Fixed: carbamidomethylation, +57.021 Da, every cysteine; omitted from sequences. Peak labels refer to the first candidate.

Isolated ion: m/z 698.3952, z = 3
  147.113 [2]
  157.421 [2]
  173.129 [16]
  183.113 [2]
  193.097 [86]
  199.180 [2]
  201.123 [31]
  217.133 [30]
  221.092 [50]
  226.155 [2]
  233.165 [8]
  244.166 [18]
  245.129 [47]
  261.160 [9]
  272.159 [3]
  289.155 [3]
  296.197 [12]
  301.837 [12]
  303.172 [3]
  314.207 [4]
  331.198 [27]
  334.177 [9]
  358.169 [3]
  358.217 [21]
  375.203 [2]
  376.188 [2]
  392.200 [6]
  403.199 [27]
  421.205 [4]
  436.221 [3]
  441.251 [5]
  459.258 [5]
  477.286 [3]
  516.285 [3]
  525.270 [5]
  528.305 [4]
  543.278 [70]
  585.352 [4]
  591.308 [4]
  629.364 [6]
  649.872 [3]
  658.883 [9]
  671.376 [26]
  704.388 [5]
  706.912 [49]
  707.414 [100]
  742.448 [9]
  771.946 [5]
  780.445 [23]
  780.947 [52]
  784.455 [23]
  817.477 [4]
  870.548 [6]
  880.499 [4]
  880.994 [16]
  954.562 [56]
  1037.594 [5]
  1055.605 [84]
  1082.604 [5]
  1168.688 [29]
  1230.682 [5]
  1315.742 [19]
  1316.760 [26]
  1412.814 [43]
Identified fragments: 147.113 (y1); 173.129 (int. IS-CO); 183.113 (int. IS-H2O); 193.097 (a2); 201.123 (int. IS); 217.133 (int. FP-CO); 221.092 (b2); 226.155 (y2-H2O); 233.165 (int. LF-CO); 244.166 (y2); 245.129 (int. FP); 261.160 (int. LF); 272.159 (int. LTG); 296.197 (int. ISL-H2O); 314.207 (int. ISL); 331.198 (y3); 334.177 (b3); 392.200 (int. FPF); 403.199 (b4-H2O); 421.205 (b4); 459.258 (int. PFLT); 516.285 (b5-H2O); 525.270 (y5-H2O); 528.305 (y10^2); 543.278 (y5); 629.364 (int. PFLTGL); 649.872 (y12-NH3^2); 671.376 (y6); 706.912 (y13^2); 780.445 (y14^2); 784.455 (y7); 880.499 (y16^2); 954.562 (y9); 1037.594 (y10-H2O); 1055.605 (y10); 1168.688 (y11); 1412.814 (y13)
Possible identities:
* GYISLFPFLTGLLKPDSPK, 99%
Modifications: none
Monoisotopic mass: 2092.1609 Da
Precursor error: +1.4 ppm
Intensity explained: 72%
Backbone bonds with an ion: 14 of 18
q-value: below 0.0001
Source protein: Mannosyl-oligosaccharide glucosidase (SMACR_02532, A0A8S8ZRW4)
Position in protein: 671-689
Taxon: Sordaria macrospora
Observed mass: 2092.164 Da
Stretches of unproven order: G1-Y2, P7-F8, G11-L12, P15-D16

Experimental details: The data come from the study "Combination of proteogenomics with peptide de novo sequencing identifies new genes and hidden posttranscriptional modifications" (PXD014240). The sample comes from Sordaria macrospora. Enzymatic digestion was performed using trypsin.